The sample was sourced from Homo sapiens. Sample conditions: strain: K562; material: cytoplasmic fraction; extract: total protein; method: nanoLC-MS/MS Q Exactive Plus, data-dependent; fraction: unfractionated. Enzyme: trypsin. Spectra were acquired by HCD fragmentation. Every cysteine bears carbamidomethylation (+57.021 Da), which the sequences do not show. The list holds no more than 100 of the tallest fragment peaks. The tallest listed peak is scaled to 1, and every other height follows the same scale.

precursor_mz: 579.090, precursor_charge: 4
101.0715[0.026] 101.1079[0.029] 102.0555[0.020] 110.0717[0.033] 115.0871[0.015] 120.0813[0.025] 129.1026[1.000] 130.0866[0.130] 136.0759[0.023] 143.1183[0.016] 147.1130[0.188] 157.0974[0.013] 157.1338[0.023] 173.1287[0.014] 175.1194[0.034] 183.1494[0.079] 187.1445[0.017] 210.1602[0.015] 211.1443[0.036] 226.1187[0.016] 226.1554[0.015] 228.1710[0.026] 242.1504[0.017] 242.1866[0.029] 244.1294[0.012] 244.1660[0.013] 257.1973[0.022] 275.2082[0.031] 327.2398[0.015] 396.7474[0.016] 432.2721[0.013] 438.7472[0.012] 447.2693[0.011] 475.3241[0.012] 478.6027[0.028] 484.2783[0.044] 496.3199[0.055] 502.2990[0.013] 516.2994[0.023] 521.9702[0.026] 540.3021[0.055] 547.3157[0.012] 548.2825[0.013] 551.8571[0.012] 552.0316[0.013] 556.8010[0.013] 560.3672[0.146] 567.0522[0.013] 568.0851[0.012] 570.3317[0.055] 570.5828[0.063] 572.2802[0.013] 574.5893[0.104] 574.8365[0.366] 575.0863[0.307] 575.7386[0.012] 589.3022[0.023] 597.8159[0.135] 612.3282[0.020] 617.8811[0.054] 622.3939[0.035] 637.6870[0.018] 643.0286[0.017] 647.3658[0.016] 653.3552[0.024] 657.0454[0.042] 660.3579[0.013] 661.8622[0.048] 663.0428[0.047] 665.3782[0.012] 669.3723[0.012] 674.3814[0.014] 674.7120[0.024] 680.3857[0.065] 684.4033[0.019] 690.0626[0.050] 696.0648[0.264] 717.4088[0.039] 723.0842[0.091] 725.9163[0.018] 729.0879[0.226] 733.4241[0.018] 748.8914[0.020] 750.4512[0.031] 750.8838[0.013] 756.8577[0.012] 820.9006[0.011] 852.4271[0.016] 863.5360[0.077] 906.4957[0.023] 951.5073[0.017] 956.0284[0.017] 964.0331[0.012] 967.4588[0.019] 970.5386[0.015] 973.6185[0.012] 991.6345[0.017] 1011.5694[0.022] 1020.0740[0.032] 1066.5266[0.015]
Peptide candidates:
* KVVHRTATADDKKLQFSLKK - 99%
Chemical formula: C103H177N31O29 | Intensity explained: 79% | Bonds covered: 14 of 19 | Protein match: Transcription factor BTF3 (BTF3, P20290) | Species: Homo sapiens | Neutral mass: 2312.331 Da | Order not fixed by the main ion series: H4-A7, A9-D10, S17-L18
Peak assignments: 147.1130 [y1] | 275.2082 [y2] | 475.3241 [y4] | 622.3939 [y5] | 750.4512 [y6] | 863.5360 [y7] | 432.2721 [y7(2+)] | 991.6345 [y8] | 496.3199 [y8(2+)] | 560.3672 [y9(2+)] | 617.8811 [y10(2+)] | 663.0428 [y17(3+)] | 696.0648 [y18(3+)] | 729.0879 [y19(3+)] | 228.1710 [b2] | 327.2398 [b3] | 396.7474 [b7(2+)] | 447.2693 [b8(2+)] | 540.3021 [b10(2+)] | 597.8159 [b11(2+)] | 661.8622 [b12(2+)] | 725.9163 [b13(2+)] | 484.2783 [b13(3+)] | 521.9702 [b14(3+)] | 1020.0740 [b18(2+)] | 680.3857 [b18(3+)] | 723.0842 [b19(3+)] | 129.1026 [y1-18] | 130.0866 [y1-17] | 257.1973 [y2-18] | 733.4241 [y6-17] | 973.6185 [y8-18] | 551.8571 [y9-17(2+)] | 210.1602 [b2-18] | 211.1443 [b2-17] | 589.3022 [b11-17(2+)] | 653.3552 [b12-17(2+)] | 1011.5694 [b18-17(2+)] | 101.1079 [a1] | 574.5893 [p-18(4+)] | 574.8365 [p-17(4+)] | 242.1504 [internal LQ] | 242.1866 [internal KL] | 244.1294 [internal DK] | 101.0715 [Q immonium] | 110.0717 [H immonium] | 120.0813 [F immonium] | 575.0863 [p-17(4+) iso1]